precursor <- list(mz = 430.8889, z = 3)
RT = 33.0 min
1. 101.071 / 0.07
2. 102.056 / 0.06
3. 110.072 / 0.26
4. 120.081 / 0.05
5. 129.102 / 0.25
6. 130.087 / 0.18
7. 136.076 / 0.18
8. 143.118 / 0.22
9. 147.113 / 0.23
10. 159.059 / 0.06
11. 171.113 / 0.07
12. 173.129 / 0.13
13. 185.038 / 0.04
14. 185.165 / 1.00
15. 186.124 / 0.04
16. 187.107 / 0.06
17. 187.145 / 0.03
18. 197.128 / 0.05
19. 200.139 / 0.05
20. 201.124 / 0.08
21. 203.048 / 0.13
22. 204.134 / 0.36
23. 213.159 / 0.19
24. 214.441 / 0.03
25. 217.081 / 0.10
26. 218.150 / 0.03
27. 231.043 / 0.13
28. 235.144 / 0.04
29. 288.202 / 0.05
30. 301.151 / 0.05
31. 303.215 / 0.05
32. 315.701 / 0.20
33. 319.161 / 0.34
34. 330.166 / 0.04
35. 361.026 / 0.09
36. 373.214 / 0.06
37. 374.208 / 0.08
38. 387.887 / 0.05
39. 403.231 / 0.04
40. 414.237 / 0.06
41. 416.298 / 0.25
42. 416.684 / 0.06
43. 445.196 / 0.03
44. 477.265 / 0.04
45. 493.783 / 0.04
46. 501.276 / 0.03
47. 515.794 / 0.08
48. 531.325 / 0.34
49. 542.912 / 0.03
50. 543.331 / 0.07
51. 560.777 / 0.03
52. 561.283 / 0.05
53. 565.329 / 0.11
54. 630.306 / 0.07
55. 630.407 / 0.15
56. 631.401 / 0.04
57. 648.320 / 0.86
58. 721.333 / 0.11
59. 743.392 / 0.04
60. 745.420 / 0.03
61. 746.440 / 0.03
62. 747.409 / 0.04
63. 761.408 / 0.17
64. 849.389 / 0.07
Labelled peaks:
| m/z | ion |
|---|---|
| 147.113 | y1 +K |
| 303.215 | y2 +R |
| 721.333 | y6 |
| 849.389 | y7 +Q |
| 560.777 | y10²⁺ +ASL |
| 171.113 | b2 +AV |
| 129.102 | y1-H2O |
| 130.087 | y1-NH3 |
| 416.684 | y7-NH3²⁺ |
| 143.118 | a2 |
| 101.071 | imm(Q) |
Hits:
#1 AVASLQGDMDRK - probable
Modified residues: none | Elemental formula: C52H91N17O19S | Monoisotopic mass: 1289.6398 Da | Explained intensity: 17% | Bond coverage: 5 of 11 | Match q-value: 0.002 | Source protein: Zinc finger MYND domain-containing protein 11 (Zmynd11, Q8R5C8) | Protein's organism: Mus musculus | Neutral mass: 1289.645 Da | Order not fixed by the main ion series: A1-V2, A3-L5, G7-D10

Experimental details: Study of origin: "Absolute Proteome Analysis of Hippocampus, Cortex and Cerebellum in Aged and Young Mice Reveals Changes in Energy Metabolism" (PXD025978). The sample was taken from Mus musculus. Recorded for this sample: strain: C57BL/10J; extract: SDS lysate, MED FASP LysC and trypsin digest. The enzyme used for digestion was trypsin. Recorded with HCD fragmentation (instrument: Q Exactive HF).